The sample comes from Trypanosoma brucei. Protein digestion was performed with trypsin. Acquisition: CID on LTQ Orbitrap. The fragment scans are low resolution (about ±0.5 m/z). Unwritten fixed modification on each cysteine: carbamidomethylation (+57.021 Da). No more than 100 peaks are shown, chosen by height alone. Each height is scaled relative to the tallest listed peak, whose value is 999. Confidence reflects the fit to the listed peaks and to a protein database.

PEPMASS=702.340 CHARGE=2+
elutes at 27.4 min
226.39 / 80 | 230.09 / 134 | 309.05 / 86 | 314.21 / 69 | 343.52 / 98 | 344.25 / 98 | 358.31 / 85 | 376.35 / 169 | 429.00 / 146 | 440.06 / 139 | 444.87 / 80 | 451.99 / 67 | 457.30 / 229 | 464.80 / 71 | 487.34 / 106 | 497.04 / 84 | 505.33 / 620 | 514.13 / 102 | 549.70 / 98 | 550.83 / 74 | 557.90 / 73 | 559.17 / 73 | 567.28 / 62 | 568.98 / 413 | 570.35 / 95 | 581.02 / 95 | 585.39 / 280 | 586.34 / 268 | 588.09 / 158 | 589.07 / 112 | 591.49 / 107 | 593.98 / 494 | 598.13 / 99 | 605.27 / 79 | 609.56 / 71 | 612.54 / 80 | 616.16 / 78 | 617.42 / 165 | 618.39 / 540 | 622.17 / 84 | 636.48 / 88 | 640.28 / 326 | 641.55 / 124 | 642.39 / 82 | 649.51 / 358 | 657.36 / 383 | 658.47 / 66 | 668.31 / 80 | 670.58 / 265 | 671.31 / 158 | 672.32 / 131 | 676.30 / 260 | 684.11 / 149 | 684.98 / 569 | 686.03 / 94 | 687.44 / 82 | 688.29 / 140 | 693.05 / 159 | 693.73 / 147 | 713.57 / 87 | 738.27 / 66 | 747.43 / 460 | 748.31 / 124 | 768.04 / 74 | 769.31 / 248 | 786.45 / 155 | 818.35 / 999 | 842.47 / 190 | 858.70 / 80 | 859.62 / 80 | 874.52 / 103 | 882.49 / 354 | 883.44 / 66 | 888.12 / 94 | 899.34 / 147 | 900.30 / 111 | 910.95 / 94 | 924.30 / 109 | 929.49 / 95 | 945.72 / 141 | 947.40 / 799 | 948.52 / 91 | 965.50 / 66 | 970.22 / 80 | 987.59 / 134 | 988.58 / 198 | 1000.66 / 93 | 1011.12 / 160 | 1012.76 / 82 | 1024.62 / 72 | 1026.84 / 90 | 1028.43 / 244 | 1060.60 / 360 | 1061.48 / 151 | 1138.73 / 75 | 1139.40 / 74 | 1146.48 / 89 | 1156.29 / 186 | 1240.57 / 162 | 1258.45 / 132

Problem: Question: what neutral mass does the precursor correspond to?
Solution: The neutral mass is 1402.665 Da, from (m/z − 1.00728) × 2.

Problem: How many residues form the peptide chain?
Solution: 12 residues.

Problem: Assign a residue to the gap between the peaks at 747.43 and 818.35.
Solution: Gap: 70.92 | Match: alanine (A) | Residue mass: 71.04

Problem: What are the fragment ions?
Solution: 230.09 (b2), 344.25 (b3), 376.35 (y3), 457.30 (b4), 487.34 (y4-H2O), 505.33 (y4), 588.09 (y10(2+)), 618.39 (y5), 640.28 (b6-NH3), 657.36 (b6), 658.47 (b6 13C), 747.43 (y6), 748.31 (y6 13C), 769.31 (b7-NH3), 786.45 (b7), 818.35 (y7), 899.34 (b8), 929.49 (y8-H2O), 947.40 (y8), 948.52 (y8 13C), 1028.43 (b9), 1060.60 (y9), 1061.48 (y9 13C), 1138.73 (b10-H2O), 1139.40 (b10-NH3), 1240.57 (b11-NH3)

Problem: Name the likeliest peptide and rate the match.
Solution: NDNLEAELEQTK, 99%

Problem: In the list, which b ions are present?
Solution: b2, b3, b4, b6, b7, b8 and b9.

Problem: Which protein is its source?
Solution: Trypanosoma glutamic acid/alanine-rich protein domain-containing protein (Tb05.45E22.280, Q57Z47), residues 25 to 36.

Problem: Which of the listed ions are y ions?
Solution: y3, y4, y5, y6, y7, y8, y9 and y10.